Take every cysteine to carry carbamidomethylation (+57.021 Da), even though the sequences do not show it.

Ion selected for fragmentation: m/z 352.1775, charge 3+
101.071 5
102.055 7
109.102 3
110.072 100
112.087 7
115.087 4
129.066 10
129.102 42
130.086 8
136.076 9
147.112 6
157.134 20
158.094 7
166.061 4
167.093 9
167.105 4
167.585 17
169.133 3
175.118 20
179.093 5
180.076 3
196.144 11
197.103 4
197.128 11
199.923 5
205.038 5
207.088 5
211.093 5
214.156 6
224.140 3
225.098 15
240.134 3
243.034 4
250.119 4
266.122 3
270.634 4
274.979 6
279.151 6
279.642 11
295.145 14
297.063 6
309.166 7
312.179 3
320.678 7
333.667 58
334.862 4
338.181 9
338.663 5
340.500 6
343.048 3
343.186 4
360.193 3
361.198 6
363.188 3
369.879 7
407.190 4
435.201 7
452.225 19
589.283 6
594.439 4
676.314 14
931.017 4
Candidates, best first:
1. QIHSHNYR (secure, 99%)
Molecular formula: C45H67N17O13; Cleavages seen: 6 of 7; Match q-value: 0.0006; Precursor neutral mass: 1053.511 Da; Stretches of unproven order: Q1-I2
Ions assigned: 101.071 (a1), 110.072 (H immonium), 112.087 (R-NH3 immonium), 136.076 (Y immonium), 158.094 (y1-NH3), 175.118 (y1), 214.156 (a2), 224.140 (b2-H2O), 295.145 (y4(2+)), 338.181 (y2), 338.663 (y5(2+)), 361.198 (b3-H2O), 407.190 (y6(2+)), 435.201 (y3-NH3), 452.225 (y3), 589.283 (y4), 676.314 (y5)

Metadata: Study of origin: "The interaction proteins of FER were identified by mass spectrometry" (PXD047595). The sample was taken from Arabidopsis thaliana. Recorded for this sample: genotype: FER-GFP transgenic; treatment: FER-GFP pull-down. The digestion used trypsin. Measured on Q Exactive Plus (HCD).